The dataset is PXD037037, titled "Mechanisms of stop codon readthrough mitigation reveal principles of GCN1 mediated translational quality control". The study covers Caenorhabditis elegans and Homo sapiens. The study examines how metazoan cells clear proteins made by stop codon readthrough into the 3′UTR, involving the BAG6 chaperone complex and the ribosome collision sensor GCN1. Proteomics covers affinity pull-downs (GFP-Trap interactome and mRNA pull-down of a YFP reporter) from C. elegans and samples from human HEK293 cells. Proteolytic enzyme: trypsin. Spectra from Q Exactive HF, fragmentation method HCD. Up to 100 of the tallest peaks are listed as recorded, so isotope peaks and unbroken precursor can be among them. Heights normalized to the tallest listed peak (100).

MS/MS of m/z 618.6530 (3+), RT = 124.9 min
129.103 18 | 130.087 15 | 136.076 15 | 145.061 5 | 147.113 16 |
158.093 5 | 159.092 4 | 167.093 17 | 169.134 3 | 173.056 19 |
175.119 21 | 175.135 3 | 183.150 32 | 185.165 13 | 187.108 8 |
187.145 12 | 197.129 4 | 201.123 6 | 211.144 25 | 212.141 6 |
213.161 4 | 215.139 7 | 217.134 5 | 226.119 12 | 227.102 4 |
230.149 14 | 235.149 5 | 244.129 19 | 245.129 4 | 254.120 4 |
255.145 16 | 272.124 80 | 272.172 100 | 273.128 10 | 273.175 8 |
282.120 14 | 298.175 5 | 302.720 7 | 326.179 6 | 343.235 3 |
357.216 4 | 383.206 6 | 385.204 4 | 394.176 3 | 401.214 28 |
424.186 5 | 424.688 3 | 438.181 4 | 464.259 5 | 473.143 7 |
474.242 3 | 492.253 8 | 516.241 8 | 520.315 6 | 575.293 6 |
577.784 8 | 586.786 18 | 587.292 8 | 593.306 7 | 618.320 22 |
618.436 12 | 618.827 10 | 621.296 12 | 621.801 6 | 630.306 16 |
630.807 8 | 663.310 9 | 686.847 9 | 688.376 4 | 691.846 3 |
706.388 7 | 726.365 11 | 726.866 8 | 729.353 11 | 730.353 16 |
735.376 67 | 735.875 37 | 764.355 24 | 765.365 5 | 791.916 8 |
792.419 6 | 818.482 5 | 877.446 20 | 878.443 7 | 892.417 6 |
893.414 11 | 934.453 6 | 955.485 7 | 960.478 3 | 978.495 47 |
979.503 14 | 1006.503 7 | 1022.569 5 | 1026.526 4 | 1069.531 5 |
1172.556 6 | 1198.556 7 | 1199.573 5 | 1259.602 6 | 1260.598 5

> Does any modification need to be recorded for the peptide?
Yes. The peptide carries the following: carbamidomethylation on H8.

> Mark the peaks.
y1 +R	175.119
y2 +P	272.172
y3 +E	401.214
y4 +D	516.241
y5 +F	663.310
y6 +T	764.355
y7 +I	877.446
y8 +T	978.495
y9 +H[Carbamidomethyl]	1172.556
y9++	586.786
y10 +S	1259.602
y10++	630.306
y11++ +L	686.847
y12++ +P	735.376
y13++ +L	791.916
b2 +GD	173.056
b3 +V	272.124
b4 +L	385.204
y1-NH3	158.093
y2-NH3	255.145
y3-H2O	383.206
y8-H2O	960.478
y9-H2O++	577.784
y10-H2O++	621.296
y12-H2O++	726.365
a2	145.061
a3	244.129
a4	357.216
LP-CO internal	183.150
VL-CO internal	185.165
TI-CO internal	187.145
TI-H2O internal	197.129
LS internal	201.123
LP internal	211.144
VL internal	213.161
TI internal	215.139
EP internal	227.102
SH[Carbamidomethyl] internal	282.120
PLS internal	298.175
PLSH[Carbamidomethyl] internal	492.253
PLSH[Carbamidomethyl]T internal	593.306
PLSH[Carbamidomethyl]TI internal	706.388
b3 iso1	273.128
y2 iso1	273.175
y9++ iso1	587.292
y10-H2O++ iso1	621.801
y10++ iso1	630.807
y12-H2O++ iso1	726.866
y12++ iso1	735.875
y6 iso1	765.365
y13++ iso1	792.419
y7 iso1	878.443
y8 iso1	979.503
y10 iso1	1260.598

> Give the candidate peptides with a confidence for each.
GDVLPLSH[Carbamidomethyl]TITFDEPR [fairly high, 90%]

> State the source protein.
Large ribosomal subunit protein eL13 (rpl-13, P91128, Caenorhabditis elegans), residues 152 to 167.

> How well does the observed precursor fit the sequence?
The expected m/z is 618.6513, making the error +2.8 ppm.

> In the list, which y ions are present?
y1, y2, y3, y4, y5, y6, y7, y8, y9, y10, y11, y12 and y13.

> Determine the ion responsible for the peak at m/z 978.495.
Ion: y8. m/z: 978.495. Corresponds to the last 8 residues (TITFDEPR), charge 1+.